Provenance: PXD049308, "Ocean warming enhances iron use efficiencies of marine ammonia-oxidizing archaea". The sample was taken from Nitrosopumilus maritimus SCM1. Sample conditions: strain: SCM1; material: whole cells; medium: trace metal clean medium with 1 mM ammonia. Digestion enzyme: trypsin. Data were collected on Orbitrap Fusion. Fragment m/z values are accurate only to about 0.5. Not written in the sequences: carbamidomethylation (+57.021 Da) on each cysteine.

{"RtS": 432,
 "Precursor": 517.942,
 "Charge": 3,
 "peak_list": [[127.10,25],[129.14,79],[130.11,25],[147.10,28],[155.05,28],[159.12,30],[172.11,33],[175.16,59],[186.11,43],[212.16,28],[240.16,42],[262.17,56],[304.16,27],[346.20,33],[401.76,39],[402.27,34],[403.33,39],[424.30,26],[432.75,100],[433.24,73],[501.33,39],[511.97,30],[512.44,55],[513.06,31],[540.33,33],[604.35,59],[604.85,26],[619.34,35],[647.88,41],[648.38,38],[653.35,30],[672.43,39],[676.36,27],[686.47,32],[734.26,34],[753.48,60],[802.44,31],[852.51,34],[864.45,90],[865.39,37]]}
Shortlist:
1. EKSPAESHAEVIVR: 0.90
Chemical formula: C66H110N20O23
Bond coverage: 5 of 13
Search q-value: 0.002
From protein: Thioesterase superfamily protein (Nmar_1596, A9A614)
Position in protein: 9-22
Species: Nitrosopumilus maritimus
Marked peaks:
y1	175.16
y6	686.47
y8³⁺	304.16
y11²⁺	604.35
y12²⁺	647.88
b4-H2O	424.30
y11³⁺ or y7-H2O²⁺	403.33
prec-H2O³⁺	511.97